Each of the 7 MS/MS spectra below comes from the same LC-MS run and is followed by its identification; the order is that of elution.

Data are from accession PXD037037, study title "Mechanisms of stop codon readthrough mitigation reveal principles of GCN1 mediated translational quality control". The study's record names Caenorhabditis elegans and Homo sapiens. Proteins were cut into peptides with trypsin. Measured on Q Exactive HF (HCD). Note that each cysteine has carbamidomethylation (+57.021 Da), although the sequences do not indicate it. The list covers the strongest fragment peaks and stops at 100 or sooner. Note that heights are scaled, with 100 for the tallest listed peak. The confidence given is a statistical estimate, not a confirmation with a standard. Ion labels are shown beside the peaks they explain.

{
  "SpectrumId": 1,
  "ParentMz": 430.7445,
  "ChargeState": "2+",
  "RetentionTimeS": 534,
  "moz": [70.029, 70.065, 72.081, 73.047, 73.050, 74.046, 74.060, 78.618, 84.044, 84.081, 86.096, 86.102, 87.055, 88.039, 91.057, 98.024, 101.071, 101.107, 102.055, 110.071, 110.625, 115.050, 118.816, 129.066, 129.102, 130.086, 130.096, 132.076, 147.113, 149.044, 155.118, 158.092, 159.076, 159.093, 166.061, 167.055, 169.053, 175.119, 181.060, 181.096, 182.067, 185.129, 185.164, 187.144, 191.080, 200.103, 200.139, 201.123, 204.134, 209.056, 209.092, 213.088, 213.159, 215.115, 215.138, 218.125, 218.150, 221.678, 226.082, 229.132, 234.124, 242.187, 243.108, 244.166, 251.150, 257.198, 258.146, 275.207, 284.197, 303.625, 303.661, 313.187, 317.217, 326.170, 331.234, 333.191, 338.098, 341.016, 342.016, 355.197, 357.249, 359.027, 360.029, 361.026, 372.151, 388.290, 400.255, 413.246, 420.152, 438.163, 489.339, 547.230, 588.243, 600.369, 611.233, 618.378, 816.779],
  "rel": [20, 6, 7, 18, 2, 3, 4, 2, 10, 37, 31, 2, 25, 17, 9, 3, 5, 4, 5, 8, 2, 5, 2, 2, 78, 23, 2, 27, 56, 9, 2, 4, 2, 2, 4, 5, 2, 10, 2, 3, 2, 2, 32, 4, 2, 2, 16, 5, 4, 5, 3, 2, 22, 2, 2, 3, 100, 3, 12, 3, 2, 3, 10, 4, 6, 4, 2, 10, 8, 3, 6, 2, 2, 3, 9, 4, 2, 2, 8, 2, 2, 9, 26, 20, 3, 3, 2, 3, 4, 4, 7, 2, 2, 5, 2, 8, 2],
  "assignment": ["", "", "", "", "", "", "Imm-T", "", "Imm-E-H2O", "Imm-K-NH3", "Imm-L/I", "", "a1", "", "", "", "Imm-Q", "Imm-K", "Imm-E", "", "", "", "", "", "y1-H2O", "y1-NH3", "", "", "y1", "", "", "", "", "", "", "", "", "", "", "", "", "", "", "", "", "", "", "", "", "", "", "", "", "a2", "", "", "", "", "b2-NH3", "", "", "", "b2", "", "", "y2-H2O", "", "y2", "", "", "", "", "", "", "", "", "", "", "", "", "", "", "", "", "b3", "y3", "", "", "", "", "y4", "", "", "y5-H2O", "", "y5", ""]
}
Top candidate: NQETIKK
Match confidence: 0.99
Calculated monoisotopic mass: 859.4763 Da
Mass error: -2.2 ppm
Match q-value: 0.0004
Taxon: Homo sapiens

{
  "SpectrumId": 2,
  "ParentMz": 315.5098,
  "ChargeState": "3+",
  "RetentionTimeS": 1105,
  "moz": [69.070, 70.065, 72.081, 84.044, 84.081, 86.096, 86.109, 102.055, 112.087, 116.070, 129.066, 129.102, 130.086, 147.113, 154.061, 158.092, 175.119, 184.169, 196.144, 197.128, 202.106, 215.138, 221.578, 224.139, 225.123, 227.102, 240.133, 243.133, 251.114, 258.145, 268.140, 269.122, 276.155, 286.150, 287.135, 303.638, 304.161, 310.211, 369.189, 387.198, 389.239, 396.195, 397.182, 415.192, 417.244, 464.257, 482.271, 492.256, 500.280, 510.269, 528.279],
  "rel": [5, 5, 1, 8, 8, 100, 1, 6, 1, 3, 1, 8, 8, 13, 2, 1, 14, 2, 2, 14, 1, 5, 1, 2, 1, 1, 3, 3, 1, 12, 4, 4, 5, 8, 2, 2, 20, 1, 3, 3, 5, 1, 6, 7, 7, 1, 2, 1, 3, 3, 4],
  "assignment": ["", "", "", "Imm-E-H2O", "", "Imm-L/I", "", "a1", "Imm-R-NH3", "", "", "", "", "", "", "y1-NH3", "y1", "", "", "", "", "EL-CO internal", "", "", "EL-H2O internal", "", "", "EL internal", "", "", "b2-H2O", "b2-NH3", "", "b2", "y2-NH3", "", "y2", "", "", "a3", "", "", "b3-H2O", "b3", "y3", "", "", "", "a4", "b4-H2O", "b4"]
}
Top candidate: ERELIER
Match confidence: 0.95
Calculated monoisotopic mass: 943.5087 Da
Mass error: -1.2 ppm
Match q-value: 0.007

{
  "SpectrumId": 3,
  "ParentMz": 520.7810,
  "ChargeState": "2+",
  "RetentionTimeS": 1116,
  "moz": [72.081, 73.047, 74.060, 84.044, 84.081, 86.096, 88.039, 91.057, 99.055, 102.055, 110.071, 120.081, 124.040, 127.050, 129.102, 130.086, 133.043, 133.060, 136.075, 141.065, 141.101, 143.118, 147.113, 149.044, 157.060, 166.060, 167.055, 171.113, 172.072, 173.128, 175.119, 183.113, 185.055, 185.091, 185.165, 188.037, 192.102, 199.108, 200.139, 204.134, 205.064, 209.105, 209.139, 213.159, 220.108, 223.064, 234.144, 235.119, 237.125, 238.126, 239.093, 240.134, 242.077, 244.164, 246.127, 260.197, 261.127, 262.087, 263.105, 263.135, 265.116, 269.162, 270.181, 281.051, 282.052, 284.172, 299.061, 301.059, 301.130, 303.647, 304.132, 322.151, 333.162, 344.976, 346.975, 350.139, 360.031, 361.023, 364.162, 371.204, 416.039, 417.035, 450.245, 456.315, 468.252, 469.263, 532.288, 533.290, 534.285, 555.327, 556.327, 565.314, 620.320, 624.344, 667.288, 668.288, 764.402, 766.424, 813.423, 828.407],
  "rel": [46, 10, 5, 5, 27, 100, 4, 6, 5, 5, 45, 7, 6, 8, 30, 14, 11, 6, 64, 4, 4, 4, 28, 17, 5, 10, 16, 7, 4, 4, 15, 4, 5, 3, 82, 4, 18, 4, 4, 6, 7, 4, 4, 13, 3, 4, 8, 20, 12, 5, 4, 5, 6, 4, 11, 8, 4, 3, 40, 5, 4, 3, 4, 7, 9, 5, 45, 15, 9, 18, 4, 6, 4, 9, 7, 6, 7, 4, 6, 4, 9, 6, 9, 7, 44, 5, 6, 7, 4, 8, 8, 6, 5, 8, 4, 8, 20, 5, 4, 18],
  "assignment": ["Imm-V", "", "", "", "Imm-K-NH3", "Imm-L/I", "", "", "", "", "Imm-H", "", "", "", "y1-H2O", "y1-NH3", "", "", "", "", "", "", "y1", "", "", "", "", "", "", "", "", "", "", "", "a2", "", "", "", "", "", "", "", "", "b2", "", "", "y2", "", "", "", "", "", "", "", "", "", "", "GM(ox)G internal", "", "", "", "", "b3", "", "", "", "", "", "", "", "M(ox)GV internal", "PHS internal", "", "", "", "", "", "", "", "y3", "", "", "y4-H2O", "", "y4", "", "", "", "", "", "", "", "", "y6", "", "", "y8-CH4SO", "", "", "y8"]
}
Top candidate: VIGM(ox)GVPHSK
Match confidence: 0.99
Calculated monoisotopic mass: 1039.5485 Da
Mass error: -1.0 ppm
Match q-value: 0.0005
Taxon: Homo sapiens

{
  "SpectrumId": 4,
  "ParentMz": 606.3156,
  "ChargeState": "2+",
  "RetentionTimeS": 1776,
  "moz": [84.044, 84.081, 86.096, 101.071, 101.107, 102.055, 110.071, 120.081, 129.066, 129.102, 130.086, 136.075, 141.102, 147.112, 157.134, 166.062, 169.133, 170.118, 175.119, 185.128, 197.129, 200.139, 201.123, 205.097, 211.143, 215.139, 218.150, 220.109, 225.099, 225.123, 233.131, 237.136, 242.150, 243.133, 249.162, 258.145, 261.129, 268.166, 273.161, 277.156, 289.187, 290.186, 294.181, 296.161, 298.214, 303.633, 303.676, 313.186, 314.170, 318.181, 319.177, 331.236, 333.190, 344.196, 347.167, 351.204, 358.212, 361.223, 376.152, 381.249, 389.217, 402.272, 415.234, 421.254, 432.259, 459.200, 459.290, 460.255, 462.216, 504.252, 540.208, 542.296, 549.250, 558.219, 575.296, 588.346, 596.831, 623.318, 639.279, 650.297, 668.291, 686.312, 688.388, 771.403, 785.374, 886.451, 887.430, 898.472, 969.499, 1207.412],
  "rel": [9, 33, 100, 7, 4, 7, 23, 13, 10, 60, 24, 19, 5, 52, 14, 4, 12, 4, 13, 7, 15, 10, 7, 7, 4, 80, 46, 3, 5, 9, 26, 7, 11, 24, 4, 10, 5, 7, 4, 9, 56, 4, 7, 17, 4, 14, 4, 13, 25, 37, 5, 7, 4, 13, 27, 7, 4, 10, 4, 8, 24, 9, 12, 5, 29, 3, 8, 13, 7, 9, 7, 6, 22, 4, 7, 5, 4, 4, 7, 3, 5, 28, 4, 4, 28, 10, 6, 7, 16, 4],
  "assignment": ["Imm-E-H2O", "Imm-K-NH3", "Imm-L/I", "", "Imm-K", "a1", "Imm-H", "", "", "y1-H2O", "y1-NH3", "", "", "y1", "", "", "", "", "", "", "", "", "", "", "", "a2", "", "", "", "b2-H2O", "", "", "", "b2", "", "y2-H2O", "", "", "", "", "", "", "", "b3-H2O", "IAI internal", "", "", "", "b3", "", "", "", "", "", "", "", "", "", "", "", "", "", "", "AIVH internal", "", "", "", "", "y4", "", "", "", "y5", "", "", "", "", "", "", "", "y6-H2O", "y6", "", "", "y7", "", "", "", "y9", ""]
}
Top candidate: EIAIVHSDAEK
Match confidence: 0.98
Calculated monoisotopic mass: 1210.6194 Da
Mass error: -2.2 ppm
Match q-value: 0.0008
Taxon: Homo sapiens

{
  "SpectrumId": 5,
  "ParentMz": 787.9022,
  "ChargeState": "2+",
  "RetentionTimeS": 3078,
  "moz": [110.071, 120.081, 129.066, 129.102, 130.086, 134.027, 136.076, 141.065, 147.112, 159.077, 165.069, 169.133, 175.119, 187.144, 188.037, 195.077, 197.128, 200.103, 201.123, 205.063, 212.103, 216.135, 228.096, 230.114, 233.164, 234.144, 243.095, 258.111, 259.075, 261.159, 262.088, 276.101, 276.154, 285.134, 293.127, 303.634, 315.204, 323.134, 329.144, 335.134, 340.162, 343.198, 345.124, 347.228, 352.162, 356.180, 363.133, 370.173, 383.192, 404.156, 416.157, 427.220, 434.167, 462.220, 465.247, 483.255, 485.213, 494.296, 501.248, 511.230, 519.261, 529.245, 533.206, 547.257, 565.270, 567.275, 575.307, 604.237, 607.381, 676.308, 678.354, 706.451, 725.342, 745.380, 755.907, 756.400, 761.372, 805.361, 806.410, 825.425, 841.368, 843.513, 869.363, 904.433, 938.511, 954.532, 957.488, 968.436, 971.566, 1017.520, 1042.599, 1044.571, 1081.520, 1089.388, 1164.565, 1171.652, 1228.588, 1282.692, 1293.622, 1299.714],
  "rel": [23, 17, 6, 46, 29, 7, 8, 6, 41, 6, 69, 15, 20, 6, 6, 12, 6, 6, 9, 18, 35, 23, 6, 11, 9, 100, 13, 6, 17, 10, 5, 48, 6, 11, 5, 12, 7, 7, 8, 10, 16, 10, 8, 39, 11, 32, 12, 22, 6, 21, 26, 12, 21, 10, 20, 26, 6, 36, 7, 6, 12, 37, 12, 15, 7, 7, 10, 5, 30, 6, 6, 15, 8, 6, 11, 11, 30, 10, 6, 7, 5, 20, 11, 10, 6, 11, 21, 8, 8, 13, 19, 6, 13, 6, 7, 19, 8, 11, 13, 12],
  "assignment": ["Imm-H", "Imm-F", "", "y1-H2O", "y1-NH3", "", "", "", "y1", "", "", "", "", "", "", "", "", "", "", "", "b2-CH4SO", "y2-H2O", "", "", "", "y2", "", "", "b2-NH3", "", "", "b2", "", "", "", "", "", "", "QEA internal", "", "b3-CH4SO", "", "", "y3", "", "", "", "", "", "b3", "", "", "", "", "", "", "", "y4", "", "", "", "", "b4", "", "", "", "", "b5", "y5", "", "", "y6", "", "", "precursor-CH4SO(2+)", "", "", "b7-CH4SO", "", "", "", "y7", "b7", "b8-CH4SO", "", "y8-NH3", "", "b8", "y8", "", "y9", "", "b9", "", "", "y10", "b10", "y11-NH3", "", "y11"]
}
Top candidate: M(ox)QQEAQHVLFLSK
Match confidence: 0.99
Calculated monoisotopic mass: 1573.7923 Da
Mass error: -1.5 ppm
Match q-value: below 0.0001
Taxon: Homo sapiens

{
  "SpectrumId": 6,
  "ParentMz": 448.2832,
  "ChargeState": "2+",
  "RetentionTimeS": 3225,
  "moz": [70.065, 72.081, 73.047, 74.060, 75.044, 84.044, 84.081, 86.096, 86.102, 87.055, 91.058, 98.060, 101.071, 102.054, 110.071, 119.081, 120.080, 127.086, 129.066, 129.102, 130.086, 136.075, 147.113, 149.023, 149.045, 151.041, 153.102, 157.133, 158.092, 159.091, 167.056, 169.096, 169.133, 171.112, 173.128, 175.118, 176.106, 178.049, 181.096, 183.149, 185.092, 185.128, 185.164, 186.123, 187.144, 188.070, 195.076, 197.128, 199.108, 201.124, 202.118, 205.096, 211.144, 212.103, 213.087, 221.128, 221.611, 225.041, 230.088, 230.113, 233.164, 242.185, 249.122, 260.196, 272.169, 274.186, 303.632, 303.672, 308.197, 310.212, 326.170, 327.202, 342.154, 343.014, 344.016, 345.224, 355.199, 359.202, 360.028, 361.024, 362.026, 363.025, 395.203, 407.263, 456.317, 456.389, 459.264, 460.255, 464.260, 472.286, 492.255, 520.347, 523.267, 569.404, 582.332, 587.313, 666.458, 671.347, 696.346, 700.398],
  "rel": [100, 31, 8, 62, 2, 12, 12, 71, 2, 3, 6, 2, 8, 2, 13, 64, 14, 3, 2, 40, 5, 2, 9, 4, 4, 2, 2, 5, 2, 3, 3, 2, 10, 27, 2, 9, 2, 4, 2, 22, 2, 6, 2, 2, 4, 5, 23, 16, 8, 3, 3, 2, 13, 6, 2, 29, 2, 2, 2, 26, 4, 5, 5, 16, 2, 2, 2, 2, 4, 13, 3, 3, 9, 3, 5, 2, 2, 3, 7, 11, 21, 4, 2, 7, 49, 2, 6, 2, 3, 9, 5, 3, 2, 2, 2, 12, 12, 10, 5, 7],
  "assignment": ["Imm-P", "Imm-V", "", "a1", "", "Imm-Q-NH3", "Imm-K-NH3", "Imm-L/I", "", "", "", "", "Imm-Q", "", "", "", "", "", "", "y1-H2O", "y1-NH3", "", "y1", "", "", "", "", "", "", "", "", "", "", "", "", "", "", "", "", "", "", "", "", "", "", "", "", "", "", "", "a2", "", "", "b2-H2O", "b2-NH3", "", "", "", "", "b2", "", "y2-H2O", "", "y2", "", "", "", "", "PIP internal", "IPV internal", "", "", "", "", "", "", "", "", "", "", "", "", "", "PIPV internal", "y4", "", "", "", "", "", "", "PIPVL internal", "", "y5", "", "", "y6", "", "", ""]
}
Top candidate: TQPIPVLK
Match confidence: 0.99
Calculated monoisotopic mass: 894.5539 Da
Mass error: -2.2 ppm
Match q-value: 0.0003
Taxon: Homo sapiens

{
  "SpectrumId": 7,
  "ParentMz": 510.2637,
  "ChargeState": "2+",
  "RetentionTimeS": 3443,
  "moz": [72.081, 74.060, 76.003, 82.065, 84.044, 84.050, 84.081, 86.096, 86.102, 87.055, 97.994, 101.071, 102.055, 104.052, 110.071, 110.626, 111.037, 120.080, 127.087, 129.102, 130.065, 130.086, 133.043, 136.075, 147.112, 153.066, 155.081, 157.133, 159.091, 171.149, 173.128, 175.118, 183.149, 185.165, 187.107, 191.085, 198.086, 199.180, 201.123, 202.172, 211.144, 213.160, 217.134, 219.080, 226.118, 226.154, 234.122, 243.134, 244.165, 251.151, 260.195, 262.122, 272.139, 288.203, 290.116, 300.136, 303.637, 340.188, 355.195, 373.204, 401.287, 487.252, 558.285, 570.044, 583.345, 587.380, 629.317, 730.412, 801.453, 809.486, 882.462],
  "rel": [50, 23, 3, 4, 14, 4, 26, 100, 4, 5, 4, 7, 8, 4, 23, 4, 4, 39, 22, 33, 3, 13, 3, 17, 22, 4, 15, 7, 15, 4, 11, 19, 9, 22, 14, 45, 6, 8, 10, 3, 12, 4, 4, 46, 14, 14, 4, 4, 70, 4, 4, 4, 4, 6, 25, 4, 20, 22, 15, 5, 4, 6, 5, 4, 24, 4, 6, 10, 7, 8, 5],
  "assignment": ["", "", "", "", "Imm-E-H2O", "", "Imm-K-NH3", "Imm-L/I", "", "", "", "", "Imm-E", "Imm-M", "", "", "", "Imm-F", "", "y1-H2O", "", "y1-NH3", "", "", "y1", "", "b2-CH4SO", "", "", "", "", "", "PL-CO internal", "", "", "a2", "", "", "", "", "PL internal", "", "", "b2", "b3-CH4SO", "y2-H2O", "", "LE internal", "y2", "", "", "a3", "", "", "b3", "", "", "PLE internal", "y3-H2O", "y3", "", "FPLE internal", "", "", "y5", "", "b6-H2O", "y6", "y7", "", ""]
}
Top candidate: M(ox)AAFPLEPK
Match confidence: 0.99
Calculated monoisotopic mass: 1018.5158 Da
Mass error: -2.8 ppm
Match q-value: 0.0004
Taxon: Homo sapiens